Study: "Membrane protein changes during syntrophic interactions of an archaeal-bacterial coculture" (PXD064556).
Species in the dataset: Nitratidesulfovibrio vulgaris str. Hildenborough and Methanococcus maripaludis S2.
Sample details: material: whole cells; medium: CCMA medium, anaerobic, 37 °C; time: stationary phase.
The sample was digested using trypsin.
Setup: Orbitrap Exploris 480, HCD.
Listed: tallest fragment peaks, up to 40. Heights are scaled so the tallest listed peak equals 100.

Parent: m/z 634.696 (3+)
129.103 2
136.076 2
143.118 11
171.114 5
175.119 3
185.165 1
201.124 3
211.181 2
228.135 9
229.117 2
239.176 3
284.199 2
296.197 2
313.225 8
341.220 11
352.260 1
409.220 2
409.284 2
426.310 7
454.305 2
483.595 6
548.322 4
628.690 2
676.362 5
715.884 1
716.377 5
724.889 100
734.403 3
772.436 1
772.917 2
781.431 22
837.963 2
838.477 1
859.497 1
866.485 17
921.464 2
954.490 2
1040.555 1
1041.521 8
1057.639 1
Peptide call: GIGLLPGSGLVFRPEYAR
How sure: very likely, 90%
Bonds covered: 7 of 17 | Source protein: Hydrogenase expression/formation protein HypD (hypD, Q72F89) | Protein positions: 279-296 | Taxon: Nitratidesulfovibrio vulgaris
Labelled peaks: 136.076: imm(Y), 143.118: a2, 171.114: b2, 175.119: y1, 228.135: b3, 284.199: int IGL, 313.225: a4, 341.220: b4, 409.220: y3, 426.310: a5, 454.305: b5, 628.690: parent-H2O³⁺, 676.362: y12²⁺, 715.884: y13-H2O²⁺, 716.377: y13-NH3²⁺, 724.889: y13²⁺, 772.917: y14-NH3²⁺, 781.431: y14²⁺, 866.485: y16²⁺, 921.464: y7-NH3